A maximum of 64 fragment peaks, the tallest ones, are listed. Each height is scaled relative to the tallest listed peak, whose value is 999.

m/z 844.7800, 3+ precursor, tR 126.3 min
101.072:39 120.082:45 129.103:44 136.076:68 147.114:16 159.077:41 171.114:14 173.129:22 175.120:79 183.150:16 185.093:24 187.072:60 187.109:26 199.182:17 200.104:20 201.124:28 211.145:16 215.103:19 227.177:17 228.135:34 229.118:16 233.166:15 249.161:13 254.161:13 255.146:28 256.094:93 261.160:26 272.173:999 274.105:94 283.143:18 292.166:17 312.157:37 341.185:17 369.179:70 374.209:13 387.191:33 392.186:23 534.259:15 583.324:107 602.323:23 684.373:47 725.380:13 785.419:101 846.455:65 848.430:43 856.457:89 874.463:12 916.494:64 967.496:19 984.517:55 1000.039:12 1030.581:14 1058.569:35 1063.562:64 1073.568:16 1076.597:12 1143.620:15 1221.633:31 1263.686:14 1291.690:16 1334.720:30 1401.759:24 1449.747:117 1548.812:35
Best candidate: DASLFGTRPIYLDVQATTPVDPR
Estimated probability: 99%
Could also be: none
Backbone bonds with an ion: 17 of 22
Source protein: Cysteine desulfurase, mitochondrial (NFS1, P87185)
Location: 80-102
Fragment assignments: 101.072 is Q immonium; 120.082 is F immonium; 136.076 is Y immonium; 159.077 is a2; 173.129 is int(SL-CO); 175.120 is y1; 183.150 is int(PI-CO); 187.072 is b2; 187.109 is int(DV-CO); 200.104 is int(QA); 201.124 is int(SL); 211.145 is int(PI); 215.103 is int(DV); 228.135 is int(VQ); 229.118 is int(LD); 233.166 is int(LF-CO); 254.161 is y2-H2O; 255.146 is y2-NH3; 256.094 is b3-H2O; 261.160 is int(LF); 272.173 is y2; 274.105 is b3; 292.166 is y5++; 312.157 is int(PVD); 369.179 is b4-H2O; 374.209 is int(PIY); 387.191 is b4; 392.186 is int(YLD); 534.259 is b5; 583.324 is y5; 602.323 is int(PIYLD); 684.373 is y6; 725.380 is b13++; 785.419 is y7; 848.430 is b8; 856.457 is y8; 874.463 is b16++; 967.496 is y9-NH3; 984.517 is y9; 1000.039 is y18++; 1030.581 is a10; 1058.569 is b10; 1073.568 is b20++; 1221.633 is b11; 1334.720 is b12; 1449.747 is b13; 1548.812 is b14

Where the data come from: The sample analysed here came from Candida albicans. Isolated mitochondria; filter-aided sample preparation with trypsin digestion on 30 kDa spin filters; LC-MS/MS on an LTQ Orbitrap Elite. Recorded for this sample: material: isolated mitochondria; extract: FASP trypsin digest. The sample was digested using trypsin. Spectra were acquired by HCD fragmentation; the instrument was LTQ Orbitrap Elite.